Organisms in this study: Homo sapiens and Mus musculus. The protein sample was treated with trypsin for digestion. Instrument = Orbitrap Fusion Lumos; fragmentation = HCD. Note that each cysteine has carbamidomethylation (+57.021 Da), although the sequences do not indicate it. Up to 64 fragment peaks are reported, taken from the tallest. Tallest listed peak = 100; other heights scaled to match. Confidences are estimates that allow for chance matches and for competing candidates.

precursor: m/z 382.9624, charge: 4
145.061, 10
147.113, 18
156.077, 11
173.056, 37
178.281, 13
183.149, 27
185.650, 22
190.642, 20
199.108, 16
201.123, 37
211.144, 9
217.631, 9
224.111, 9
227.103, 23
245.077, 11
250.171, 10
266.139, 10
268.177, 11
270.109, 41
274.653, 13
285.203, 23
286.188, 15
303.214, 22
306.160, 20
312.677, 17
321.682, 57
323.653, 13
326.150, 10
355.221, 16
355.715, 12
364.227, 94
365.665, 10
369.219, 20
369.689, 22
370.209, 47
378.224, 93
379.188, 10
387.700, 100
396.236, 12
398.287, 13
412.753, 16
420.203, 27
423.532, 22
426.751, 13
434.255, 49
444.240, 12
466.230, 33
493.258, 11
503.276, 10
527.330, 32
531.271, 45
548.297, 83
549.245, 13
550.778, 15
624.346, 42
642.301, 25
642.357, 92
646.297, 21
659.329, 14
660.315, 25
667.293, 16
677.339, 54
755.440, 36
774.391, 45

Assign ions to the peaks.
387.700	y(6) 2+
378.224	b(6) 2+
642.357	b(5)
548.297	y(4)
321.682	b(5) 2+
677.339	y(5)
434.255	y(3)
774.391	y(6)
531.271	y(4)-NH3
624.346	b(5)-H2O
755.440	b(6)
527.330	b(4)
183.149	int(LP-CO)
660.315	y(5)-NH3
227.103	int(PE)
285.203	b(2)
303.214	y(2)
369.219	b(6)-H2O 2+
190.642	b(3)-H2O 2+
147.113	y(1)
312.677	b(5)-H2O 2+
199.108	int(PE-CO)
286.188	y(2)-NH3
659.329	y(5)-H2O
398.287	b(3)
426.751	b(7) 2+
274.653	y(4) 2+
444.240	y(7) 2+
268.177	b(2)-NH3
245.077	int(ED)
266.139	y(4)-NH3 2+
379.188	y(6)-NH3 2+
217.631	y(3) 2+
211.144	int(LP)

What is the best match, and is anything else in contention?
{"RKLEDLPENMRK": "99%"}

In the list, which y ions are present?
y1, y2, y3, y4, y5, y6 and y7.

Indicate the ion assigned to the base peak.
Ion y(6) 2+ is the peak at m/z 387.700: the last 6 residues (PENMRK), charge 2+.

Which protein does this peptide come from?
Protein TASOR (TASOR, Q9UK61, Homo sapiens), residues 712 to 723 (not unique: other genes encoding it, 1).

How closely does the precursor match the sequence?
The calculated m/z is 382.9621, so the error is +0.9 ppm.